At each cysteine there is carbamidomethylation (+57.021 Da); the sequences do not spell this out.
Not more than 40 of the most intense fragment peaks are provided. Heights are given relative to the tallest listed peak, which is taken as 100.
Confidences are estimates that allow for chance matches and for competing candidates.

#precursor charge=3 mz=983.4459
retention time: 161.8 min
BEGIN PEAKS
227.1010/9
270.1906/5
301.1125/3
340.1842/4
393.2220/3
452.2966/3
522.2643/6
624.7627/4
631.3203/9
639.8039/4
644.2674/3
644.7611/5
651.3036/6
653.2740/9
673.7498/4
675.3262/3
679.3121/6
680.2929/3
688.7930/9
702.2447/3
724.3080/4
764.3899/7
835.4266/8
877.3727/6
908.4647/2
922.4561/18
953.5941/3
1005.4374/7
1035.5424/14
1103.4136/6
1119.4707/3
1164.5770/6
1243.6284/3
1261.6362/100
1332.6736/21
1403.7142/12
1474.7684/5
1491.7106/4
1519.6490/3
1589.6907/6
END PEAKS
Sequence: RLS[Phospho]LES[Phospho]EGANEGAAAAPELSALEEAFR
Conf.: 99%
Formula: C118H192N34O50P2 | Calculated mass: 2947.3002 Da | Mass error: +5.3 ppm | Intensity explained: 89% | Backbone bonds with an ion: 15 of 26 | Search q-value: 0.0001
Fragment matches: 1261.6362 (y11); 1332.6736 (y12); 922.4561 (y8); 1035.5424 (y9); 1403.7142 (y13); 227.1010 (int(PE)); 688.7930 (b13-H3PO4++); 631.3203 (y11++); 653.2740 (b12-H3PO4++); 835.4266 (y7); 764.3899 (y6); 1005.4374 (b9-H3PO4); 877.3727 (b7-H3PO4); 651.3036 (y5); 1164.5770 (y10); 679.3121 (b5); 1589.6907 (b16-H3PO4); 522.2643 (y4); 1103.4136 (b9); 270.1906 (b2); 340.1842 (int(PEL)); 624.7627 (b11-H3PO4++); 724.3080 (b14-H3PO4++); 673.7498 (b11++); 393.2220 (y3); 301.1125 (int(NEG)); 1243.6284 (y11-H2O); 452.2966 (b4-H3PO4); 1119.4707 (b10-H3PO4)

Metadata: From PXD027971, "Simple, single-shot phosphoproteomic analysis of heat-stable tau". Species in the dataset: Macaca mulatta and Rattus norvegicus. Peptides were generated by digestion with trypsin. The peptides were measured on Q Exactive.